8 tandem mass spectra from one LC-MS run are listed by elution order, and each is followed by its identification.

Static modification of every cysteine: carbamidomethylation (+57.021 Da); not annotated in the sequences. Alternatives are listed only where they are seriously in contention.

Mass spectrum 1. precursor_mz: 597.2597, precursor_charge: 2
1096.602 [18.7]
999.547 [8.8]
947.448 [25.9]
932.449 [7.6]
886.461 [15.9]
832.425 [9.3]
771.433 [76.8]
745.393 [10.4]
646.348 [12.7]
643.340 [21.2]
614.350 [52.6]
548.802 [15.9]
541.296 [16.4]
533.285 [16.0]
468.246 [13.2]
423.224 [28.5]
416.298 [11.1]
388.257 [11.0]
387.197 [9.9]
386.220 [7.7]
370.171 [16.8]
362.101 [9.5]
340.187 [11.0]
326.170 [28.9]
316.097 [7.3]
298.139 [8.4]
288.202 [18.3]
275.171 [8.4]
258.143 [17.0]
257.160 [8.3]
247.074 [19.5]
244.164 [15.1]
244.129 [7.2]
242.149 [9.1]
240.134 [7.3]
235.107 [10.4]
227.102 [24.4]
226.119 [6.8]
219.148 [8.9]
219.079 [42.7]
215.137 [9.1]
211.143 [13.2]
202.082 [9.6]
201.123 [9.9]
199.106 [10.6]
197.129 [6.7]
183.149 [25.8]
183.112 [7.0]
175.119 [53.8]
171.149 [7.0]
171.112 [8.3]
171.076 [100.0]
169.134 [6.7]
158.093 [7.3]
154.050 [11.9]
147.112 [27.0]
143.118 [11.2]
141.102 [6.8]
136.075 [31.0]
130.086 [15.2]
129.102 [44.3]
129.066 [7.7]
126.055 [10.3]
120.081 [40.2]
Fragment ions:
* 147.112 = y1+
* 275.171 = y2+
* 388.257 = y3+
* 614.350 = y5+
* 745.393 = y6+
* 832.425 = y7+
* 947.448 = y8+
* 247.074 = b2+
* 362.101 = b3+
* 129.102 = y1-H2O+
* 130.086 = y1-NH3+
* 257.160 = y2-H2O+
* 258.143 = y2-NH3+
* 219.079 = a2+
* 340.187 = int PEL
* 468.246 = int PELQ
What it could be:
#1 N(deam)MDSMPELQK, 0.99
Molecular formula: C48H80N12O19S2
Calculated monoisotopic mass: 1192.5104 Da
Source protein: Regulator of nonsense transcripts 1 (Upf1, Q9EPU0)
Taxon: Mus musculus

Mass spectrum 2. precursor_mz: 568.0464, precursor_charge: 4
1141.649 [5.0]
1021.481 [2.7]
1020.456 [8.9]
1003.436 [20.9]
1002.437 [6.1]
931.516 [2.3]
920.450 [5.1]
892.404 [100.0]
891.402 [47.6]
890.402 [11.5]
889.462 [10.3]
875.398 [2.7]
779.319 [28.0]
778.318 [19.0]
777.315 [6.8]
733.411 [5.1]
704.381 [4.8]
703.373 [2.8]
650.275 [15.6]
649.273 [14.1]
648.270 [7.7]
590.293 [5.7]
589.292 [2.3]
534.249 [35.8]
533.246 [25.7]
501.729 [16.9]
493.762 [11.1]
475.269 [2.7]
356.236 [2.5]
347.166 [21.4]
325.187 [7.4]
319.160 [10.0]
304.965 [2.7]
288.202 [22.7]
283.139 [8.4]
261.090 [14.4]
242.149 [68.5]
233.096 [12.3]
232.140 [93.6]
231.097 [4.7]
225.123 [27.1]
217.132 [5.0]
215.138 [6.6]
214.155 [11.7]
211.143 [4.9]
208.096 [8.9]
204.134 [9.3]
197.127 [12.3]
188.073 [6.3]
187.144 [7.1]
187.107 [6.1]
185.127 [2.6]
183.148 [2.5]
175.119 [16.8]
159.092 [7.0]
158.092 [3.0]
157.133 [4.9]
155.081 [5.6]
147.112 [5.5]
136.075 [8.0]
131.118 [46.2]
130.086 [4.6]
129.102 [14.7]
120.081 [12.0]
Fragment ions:
* 147.112 = y1+
* 204.134 = y2+
* 319.160 = y3+
* 931.516 = y8+
* 1141.649 = y10+
* 733.411 = y13++
* 261.090 = b2+
* 129.102 = y1-H2O+
* 130.086 = y1-NH3+
* 187.107 = y2-NH3+
* 233.096 = a2+
What it could be:
#1 MEIATEEPLNPIKQDIKN(deam)GK, 0.90
Molecular formula: C98H165N25O34S
Calculated monoisotopic mass: 2268.1671 Da
Source protein: Inorganic pyrophosphatase 2, mitochondrial (Ppa2, Q91VM9)
Taxon: Mus musculus

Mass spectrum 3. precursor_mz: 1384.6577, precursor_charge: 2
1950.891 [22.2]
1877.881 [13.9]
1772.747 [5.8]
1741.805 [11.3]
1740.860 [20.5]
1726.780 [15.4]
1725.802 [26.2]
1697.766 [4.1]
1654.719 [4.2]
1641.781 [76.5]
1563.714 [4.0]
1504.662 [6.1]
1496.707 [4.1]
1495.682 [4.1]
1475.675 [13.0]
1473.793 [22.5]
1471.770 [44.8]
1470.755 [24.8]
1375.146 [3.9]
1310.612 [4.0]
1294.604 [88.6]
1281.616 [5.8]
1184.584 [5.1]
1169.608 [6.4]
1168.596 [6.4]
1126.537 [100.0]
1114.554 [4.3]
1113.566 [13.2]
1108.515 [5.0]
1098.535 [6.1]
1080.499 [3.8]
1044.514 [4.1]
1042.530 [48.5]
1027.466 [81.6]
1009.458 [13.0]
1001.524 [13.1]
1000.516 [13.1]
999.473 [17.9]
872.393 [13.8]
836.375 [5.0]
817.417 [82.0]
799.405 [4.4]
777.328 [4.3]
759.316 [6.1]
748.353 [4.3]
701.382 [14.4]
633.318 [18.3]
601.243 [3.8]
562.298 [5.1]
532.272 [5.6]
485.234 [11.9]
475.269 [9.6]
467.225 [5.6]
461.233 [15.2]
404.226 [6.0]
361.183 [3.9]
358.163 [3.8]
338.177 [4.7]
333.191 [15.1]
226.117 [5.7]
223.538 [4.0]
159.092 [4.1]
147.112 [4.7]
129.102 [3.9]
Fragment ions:
* 147.112 = y1+
* 333.191 = y2+
* 404.226 = y3+
* 475.269 = y4+
* 562.298 = y5+
* 817.417 = y8+
* 1042.530 = y10+
* 1113.566 = y11+
* 1184.584 = y12+
* 1641.781 = y17+
* 1740.860 = y18+
* 1877.881 = y19+
* 777.328 = b8+
* 1027.466 = b10+
* 1126.537 = b11+
* 1310.612 = b13+
* 1725.802 = b18+
* 1950.891 = b20+
* 129.102 = y1-H2O+
* 799.405 = y8-H2O+
* 601.243 = b6-H2O+
* 759.316 = b8-H2O+
* 872.393 = b9-H2O+
* 1009.458 = b10-H2O+
* 1108.515 = b11-H2O+
* 999.473 = a10+
* 1098.535 = a11+
* 1375.146 = p-H2O++
* 226.117 = int PQ
* 358.163 = int VEE
* 485.234 = int PGTSAA
* 159.092 = immonium W
What it could be:
#1 SSSVEEASLHVPSGSEAAPQPGTSAAWK with an M+1 precursor, 0.99
Molecular formula: C118H183N33O44
Calculated monoisotopic mass: 2766.3097 Da
Source protein: BTB/POZ domain-containing protein KCTD19 (Kctd19, Q562E2)
Taxon: Mus musculus

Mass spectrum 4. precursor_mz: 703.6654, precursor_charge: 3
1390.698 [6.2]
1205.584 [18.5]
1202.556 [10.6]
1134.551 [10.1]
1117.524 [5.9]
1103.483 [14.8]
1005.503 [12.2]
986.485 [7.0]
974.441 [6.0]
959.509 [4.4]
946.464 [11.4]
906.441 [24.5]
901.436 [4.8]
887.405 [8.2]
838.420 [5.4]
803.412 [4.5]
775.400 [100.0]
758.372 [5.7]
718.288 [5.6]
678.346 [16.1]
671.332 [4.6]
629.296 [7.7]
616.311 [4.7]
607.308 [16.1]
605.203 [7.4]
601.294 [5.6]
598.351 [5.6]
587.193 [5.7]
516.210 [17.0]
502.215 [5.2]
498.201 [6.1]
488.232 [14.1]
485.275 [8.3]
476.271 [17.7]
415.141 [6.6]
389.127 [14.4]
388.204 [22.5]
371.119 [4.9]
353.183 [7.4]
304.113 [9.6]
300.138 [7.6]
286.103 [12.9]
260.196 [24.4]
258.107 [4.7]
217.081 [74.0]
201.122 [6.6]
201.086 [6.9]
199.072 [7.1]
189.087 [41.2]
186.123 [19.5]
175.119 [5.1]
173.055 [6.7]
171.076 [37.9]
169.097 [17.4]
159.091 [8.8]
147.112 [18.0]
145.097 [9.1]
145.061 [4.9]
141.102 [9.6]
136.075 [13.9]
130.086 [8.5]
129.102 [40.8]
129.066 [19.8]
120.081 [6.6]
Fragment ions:
* 147.112 = y1+
* 260.196 = y2+
* 476.271 = y4+
* 607.308 = y5+
* 678.346 = y6+
* 775.400 = y7+
* 388.204 = y7++
* 906.441 = y8+
* 1005.503 = y9+
* 1134.551 = y10+
* 1205.584 = y11+
* 1390.698 = y13+
* 838.420 = y16++
* 946.464 = y18++
* 217.081 = b2+
* 304.113 = b3+
* 605.203 = b6+
* 718.288 = b7+
* 974.441 = b10+
* 1103.483 = b11+
* 1202.556 = b12+
* 129.102 = y1-H2O+
* 130.086 = y1-NH3+
* 758.372 = y7-NH3+
* 1117.524 = y10-NH3+
* 199.072 = b2-H2O+
* 286.103 = b3-H2O+
* 415.141 = b4-H2O+
* 587.193 = b6-H2O+
* 189.087 = a2+
* 141.102 = int PA-CO
* 145.061 = int GD-CO
* 169.097 = int PA
* 173.055 = int GD
* 186.123 = int GK
* 201.086 = int AE
* 300.138 = int MPA
* 389.127 = int DSEG
* 516.210 = int PAMSE
* 629.296 = int PAMSEL
What it could be:
#1 TDSEGDIGKAEVMPAMSELK with an M+1 precursor, 0.99
Molecular formula: C87H146N22O34S2
Calculated monoisotopic mass: 2106.9813 Da
Source protein: Beta-gamma crystallin domain containing 3 (Crybg3, A0A338P6N4)
Taxon: Mus musculus

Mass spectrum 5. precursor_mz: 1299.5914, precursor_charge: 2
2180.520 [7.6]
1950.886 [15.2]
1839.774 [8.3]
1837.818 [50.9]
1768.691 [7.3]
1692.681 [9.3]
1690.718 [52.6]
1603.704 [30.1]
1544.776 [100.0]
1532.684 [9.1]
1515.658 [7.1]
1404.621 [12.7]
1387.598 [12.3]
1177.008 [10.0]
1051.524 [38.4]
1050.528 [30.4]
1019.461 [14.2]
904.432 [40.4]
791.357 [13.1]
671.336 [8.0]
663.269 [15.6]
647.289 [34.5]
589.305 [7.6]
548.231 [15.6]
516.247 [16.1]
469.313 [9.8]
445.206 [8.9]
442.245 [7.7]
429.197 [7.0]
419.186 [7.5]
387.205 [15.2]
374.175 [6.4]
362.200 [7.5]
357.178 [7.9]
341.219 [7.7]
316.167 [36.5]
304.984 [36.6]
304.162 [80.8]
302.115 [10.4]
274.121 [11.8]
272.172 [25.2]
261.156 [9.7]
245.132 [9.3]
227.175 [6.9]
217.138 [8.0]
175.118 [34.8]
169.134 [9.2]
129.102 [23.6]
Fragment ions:
* 175.118 = y1+
* 304.162 = y2+
* 419.186 = y3+
* 548.231 = y4+
* 663.269 = y5+
* 791.357 = y6+
* 904.432 = y7+
* 1019.461 = y8+
* 1404.621 = y11+
* 1532.684 = y12+
* 1603.704 = y13+
* 1690.718 = y14+
* 1837.818 = y15+
* 1950.886 = y16+
* 245.132 = b2+
* 316.167 = b3+
* 387.205 = b4+
* 647.289 = b6+
* 1387.598 = y11-NH3+
* 1515.658 = y12-NH3+
* 217.138 = a2+
* 274.121 = int MAA
* 374.175 = int MEI
What it could be:
#1 LMAAMEIFSAQQQEDIKDEDER with an M+1 precursor, 0.98
Molecular formula: C108H173N29O41S2
Calculated monoisotopic mass: 2596.1785 Da
Source protein: FAS-associated factor 1 (Faf1, P54731)
Taxon: Mus musculus

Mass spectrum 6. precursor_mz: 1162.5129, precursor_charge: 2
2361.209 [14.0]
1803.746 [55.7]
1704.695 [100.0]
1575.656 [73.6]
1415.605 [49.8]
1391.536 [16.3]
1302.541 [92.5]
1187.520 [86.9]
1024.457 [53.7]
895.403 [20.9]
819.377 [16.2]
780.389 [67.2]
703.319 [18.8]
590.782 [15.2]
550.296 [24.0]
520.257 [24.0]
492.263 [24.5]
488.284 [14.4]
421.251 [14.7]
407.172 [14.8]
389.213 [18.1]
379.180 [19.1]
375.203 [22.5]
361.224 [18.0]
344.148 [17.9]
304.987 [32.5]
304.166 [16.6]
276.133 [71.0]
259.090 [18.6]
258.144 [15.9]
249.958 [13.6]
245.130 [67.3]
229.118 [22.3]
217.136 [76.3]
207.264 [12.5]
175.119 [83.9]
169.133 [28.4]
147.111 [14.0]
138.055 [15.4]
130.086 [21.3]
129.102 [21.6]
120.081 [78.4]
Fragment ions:
* 175.119 = y1+
* 421.251 = y3+
* 550.296 = y4+
* 780.389 = y6+
* 895.403 = y7+
* 1024.457 = y8+
* 1187.520 = y9+
* 1302.541 = y10+
* 1415.605 = y11+
* 1575.656 = y12+
* 1704.695 = y13+
* 1803.746 = y14+
* 245.130 = b2+
* 520.257 = b5+
* 217.136 = a2+
* 492.263 = a5+
* 229.118 = int VE
* 259.090 = int EE
* 276.133 = int AGF
* 304.166 = int GFV
* 375.203 = int AGFV
* 407.172 = int MAGF
* 120.081 = immonium F
What it could be:
#1 LMAGFVECLDYEDTEEFVR with an M+1 precursor, 0.99
Molecular formula: C102H151N23O35S2
Calculated monoisotopic mass: 2322.0184 Da
Source protein: MKIAA0225 protein (Nup205, Q6ZQG1)
Taxon: Mus musculus

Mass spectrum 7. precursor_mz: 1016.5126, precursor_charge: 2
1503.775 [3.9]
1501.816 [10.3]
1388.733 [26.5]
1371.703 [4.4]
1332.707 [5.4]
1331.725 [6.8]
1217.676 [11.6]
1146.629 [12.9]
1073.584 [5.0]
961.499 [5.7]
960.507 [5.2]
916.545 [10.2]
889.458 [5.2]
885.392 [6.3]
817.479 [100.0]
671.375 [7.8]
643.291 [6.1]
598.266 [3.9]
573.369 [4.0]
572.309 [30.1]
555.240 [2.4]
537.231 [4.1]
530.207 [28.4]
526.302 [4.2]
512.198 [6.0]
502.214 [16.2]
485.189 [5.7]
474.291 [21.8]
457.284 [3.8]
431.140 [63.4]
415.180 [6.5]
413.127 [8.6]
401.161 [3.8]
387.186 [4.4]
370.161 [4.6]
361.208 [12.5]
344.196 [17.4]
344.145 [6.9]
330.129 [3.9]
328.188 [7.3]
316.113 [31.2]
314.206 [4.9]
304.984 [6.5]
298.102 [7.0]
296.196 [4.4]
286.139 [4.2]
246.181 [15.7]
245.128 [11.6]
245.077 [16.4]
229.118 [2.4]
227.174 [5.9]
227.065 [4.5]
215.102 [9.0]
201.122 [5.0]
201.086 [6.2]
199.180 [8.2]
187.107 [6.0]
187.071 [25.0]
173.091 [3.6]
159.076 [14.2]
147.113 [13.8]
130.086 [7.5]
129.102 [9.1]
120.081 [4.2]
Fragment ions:
* 147.113 = y1+
* 246.181 = y2+
* 361.208 = y3+
* 474.291 = y4+
* 817.479 = y7+
* 916.545 = y8+
* 1146.629 = y10+
* 1217.676 = y11+
* 1331.725 = y12+
* 1388.733 = y13+
* 1501.816 = y14+
* 187.071 = b2+
* 316.113 = b3+
* 431.140 = b4+
* 530.207 = b5+
* 643.291 = b6+
* 885.392 = b9+
* 129.102 = y1-H2O+
* 130.086 = y1-NH3+
* 1371.703 = y13-NH3+
* 298.102 = b3-H2O+
* 413.127 = b4-H2O+
* 512.198 = b5-H2O+
* 159.076 = a2+
* 502.214 = a5+
* 173.091 = int AE-CO
* 187.107 = int DV-CO
* 201.086 = int AE
* 201.122 = int TV
* 215.102 = int DV
* 227.065 = int ED-H2O
* 229.118 = int LD
* 245.077 = int ED
* 245.128 = int PF
* 328.188 = int DVL
* 344.145 = int EDV
* 344.196 = int VPF
* 415.180 = int AEDV
* 572.309 = int PFVLD
* 671.375 = int PFVLDV
* 120.081 = immonium F
What it could be:
#1 DAEDVLGNAETVPFVLDVK with an M+1 precursor, 0.99
Molecular formula: C90H143N21O32
Calculated monoisotopic mass: 2030.0208 Da
Source protein: Beta-gamma crystallin domain containing 3 (Crybg3, A0A338P6N4)
Taxon: Mus musculus

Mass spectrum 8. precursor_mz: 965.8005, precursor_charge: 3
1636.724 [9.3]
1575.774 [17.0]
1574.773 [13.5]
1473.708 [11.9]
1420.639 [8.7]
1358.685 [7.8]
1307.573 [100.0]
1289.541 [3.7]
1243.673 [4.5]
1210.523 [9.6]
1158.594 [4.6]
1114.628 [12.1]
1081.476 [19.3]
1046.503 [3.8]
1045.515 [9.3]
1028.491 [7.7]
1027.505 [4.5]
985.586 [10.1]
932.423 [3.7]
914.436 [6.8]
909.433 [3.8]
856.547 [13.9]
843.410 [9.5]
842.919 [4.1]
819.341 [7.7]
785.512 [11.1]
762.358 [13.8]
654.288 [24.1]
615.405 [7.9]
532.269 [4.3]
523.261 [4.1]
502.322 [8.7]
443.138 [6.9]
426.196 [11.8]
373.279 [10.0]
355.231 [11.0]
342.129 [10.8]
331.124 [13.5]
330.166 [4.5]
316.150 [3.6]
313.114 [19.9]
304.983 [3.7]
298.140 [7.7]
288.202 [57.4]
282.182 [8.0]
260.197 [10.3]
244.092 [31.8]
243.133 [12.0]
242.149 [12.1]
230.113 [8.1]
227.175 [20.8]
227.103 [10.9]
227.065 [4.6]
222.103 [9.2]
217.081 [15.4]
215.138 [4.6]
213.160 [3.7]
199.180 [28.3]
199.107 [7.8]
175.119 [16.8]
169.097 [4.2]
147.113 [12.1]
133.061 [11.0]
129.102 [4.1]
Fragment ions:
* 175.119 = y1+
* 288.202 = y2+
* 532.269 = y4+
* 762.358 = y6+
* 909.433 = y7+
* 1081.476 = y9+
* 1210.523 = y10+
* 1307.573 = y11+
* 654.288 = y11++
* 1420.639 = y12+
* 1636.724 = y14+
* 244.092 = b2+
* 331.124 = b3+
* 819.341 = b8+
* 932.423 = b9+
* 1045.515 = b10+
* 1158.594 = b11+
* 227.065 = b2-NH3+
* 313.114 = b3-H2O+
* 426.196 = b4-H2O+
* 1027.505 = b10-H2O+
* 1028.491 = b10-NH3+
* 199.107 = int PE-CO
* 199.180 = int IL-CO
* 213.160 = int LV
* 215.138 = int EL-CO
* 217.081 = int SE
* 227.103 = int PE
* 227.175 = int IL
* 243.133 = int EL
* 298.140 = int VSE-H2O
* 316.150 = int VSE
* 330.166 = int SEL
* 342.129 = int PED
What it could be:
#1 DQSLSSNSILLVSELPEDGFTEEDIR with an M+2 precursor, 0.99
Molecular formula: C123H197N31O49
Calculated monoisotopic mass: 2892.3876 Da

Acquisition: The sample analysed here came from Mus musculus. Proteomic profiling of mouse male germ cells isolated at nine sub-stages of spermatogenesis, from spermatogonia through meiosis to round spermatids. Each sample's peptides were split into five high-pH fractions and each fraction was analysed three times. Sample conditions: material: male germ cells; time: round spermatids; fraction: fraction 1. Cleavage enzyme: trypsin. The instrument was Q Exactive HF, and the fragmentation method was HCD.